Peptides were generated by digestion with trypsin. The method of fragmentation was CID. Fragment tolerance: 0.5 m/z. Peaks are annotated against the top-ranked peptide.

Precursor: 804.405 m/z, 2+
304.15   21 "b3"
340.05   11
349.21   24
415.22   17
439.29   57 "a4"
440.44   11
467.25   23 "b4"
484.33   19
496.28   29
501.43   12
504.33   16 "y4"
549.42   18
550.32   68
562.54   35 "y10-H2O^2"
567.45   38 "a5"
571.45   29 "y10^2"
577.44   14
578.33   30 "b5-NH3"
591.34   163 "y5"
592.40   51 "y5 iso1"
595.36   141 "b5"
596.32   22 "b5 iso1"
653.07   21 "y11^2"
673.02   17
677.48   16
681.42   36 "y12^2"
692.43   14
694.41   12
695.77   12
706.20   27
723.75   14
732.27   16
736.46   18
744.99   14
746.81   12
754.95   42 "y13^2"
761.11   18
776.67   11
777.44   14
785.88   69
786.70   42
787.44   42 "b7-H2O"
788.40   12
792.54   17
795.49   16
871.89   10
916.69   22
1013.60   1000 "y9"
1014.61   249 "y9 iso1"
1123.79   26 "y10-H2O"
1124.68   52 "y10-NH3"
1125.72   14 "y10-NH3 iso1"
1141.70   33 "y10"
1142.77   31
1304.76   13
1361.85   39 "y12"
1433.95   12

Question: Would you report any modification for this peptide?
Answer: Negative.

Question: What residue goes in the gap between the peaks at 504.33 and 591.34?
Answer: Measured gap 87.01 versus residue mass 87.03: a match to serine (S).

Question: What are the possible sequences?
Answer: {"VFGYQPLPDSEVTR": "firm, 99%"}

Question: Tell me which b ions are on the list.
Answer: b3, b4 and b5.

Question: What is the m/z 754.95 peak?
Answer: m/z 754.95 corresponds to y13^2, i.e. the last 13 residues (FGYQPLPDSEVTR), charge 2+.